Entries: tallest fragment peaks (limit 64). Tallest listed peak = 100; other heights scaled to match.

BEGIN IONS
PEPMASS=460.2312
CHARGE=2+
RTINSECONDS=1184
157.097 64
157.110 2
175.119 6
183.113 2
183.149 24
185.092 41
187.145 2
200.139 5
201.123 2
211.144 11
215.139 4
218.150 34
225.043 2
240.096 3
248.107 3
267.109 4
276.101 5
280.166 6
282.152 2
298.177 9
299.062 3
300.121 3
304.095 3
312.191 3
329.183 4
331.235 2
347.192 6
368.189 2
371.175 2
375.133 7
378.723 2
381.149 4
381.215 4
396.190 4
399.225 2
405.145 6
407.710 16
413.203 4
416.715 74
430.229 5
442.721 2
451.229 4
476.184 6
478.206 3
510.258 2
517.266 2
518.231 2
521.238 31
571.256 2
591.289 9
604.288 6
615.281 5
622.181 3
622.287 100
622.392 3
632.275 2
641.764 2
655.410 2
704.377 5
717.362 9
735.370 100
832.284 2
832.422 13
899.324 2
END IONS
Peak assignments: 218.15 -> y2 +AK | 347.19 -> y3 +E | 521.24 -> y4 +C(+71.04) | 622.29 -> y5 +T | 735.37 -> y6 +L | 368.19 -> y6++ | 832.42 -> y7 +P | 416.72 -> y7++ | 185.09 -> b2 +SP | 298.18 -> b3 +L | 399.23 -> b4 +T | 200.14 -> y2-H2O | 201.12 -> y2-NH3 | 329.18 -> y3-H2O | 717.36 -> y6-H2O | 407.71 -> y7-H2O++ | 280.17 -> b3-H2O | 381.22 -> b4-H2O | 157.10 -> a2 | 451.23 -> p-H2O++ | 183.15 -> internal-PL-CO | 187.15 -> internal-LT-CO | 211.14 -> internal-PL | 215.14 -> internal-LT | 248.11 -> internal-TC(+71.04)-CO | 276.10 -> internal-TC(+71.04) | 304.10 -> internal-C(+71.04)E | 312.19 -> internal-PLT | 375.13 -> internal-C(+71.04)EA | 405.15 -> internal-TC(+71.04)E | 476.18 -> internal-TC(+71.04)EA | 518.23 -> internal-LTC(+71.04)E | 615.28 -> internal-PLTC(+71.04)E
First choice: SPLTC(+71.04)EAK
Match probability: 90%
Also possible: n/a
Chemical formula: C38H66N10O14S; Calculated monoisotopic mass: 918.4481 Da; Mass error: -0.2 ppm; Backbone bonds with an ion: 6 of 7; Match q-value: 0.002; Source protein: DNA-directed RNA polymerase subunit beta' (rpoC, O67763); Taxon: Aquifex aeolicus; Precursor neutral mass: 918.448 Da; Residues the ladder does not order: A7-K8

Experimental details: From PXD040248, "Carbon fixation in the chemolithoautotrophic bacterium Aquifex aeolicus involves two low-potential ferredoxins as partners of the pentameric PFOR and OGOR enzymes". Origin (species): Aquifex aeolicus. Sample details: strain: VF5; material: cells; medium: SME mineral medium with H2/CO2 and thiosulfate; time: late exponential phase; extract: soluble fraction. The proteins underwent trypsin digestion. MS instrument: Q Exactive | fragmentation: HCD.